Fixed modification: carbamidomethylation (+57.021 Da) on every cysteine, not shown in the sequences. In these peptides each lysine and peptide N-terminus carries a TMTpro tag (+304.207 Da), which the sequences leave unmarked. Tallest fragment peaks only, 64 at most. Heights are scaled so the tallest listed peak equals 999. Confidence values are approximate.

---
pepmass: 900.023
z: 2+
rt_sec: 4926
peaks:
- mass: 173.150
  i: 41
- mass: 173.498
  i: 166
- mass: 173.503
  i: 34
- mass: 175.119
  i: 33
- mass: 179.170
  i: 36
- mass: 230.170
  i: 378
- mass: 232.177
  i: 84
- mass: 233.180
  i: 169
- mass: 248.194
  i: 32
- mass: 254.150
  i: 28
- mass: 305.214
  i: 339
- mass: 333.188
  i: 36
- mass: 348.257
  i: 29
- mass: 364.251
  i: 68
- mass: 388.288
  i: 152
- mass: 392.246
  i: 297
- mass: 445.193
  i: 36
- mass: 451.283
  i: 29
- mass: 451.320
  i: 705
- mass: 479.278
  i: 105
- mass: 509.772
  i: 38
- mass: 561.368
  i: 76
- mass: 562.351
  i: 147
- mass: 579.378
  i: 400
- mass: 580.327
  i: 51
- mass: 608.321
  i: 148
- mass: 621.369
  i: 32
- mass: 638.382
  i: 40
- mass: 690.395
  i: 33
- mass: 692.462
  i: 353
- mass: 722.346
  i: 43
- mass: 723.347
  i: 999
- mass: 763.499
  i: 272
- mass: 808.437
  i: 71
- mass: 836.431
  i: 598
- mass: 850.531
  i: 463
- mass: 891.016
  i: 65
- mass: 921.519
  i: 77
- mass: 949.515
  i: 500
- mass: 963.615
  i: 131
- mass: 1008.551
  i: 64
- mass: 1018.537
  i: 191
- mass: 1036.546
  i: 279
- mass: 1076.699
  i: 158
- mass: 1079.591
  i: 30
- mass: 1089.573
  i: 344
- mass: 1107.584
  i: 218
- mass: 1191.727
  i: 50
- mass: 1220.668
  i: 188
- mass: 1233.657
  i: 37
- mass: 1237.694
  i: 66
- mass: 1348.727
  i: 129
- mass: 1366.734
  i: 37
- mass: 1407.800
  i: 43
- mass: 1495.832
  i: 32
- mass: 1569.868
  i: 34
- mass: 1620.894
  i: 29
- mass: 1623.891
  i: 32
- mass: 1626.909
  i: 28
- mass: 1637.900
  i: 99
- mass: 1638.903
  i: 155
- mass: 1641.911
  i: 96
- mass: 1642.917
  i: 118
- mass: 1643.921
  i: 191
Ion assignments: 451.320 (y1 +K) | 579.378 (y2 +Q) | 692.462 (y3 +L) | 763.499 (y4 +A) | 850.531 (y5 +S) | 963.615 (y6 +L) | 1076.699 (y7 +L) | 1191.727 (y8 +D) | 1407.800 (y10 +SE) | 392.246 (b1 +S) | 479.278 (b2 +S) | 608.321 (b3 +E) | 723.347 (b4 +D) | 836.431 (b5 +L) | 949.515 (b6 +L) | 1036.546 (b7 +S) | 1107.584 (b8 +A) | 1220.668 (b9 +L) | 1348.727 (b10 +Q) | 561.368 (y2-H2O) | 562.351 (y2-NH3) | 1018.537 (b7-H2O) | 1089.573 (b8-H2O) | 364.251 (a1) | 451.283 (a2) | 580.327 (a3) | 808.437 (a5) | 921.519 (a6) | 1008.551 (a7) | 1079.591 (a8) | 891.016 (precursor-H2O 2+) | 445.193 (int(SEDL)) | 305.214 (tag ion)
Candidate sequences:
1) SSEDLLSALQK - very strong, 99%
Mods: only the fixed ones
Monoisotopic mass: 1798.0333 Da
Matched intensity: 76%
Bond coverage: 10 of 10
Observed mass: 1798.031 Da

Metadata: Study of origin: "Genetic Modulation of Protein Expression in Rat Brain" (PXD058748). The analysed material came from Rattus norvegicus. Recorded for this sample: material: whole brain. Protease used: trypsin. Tandem mass spectra were obtained on Orbitrap Fusion by means of HCD fragmentation.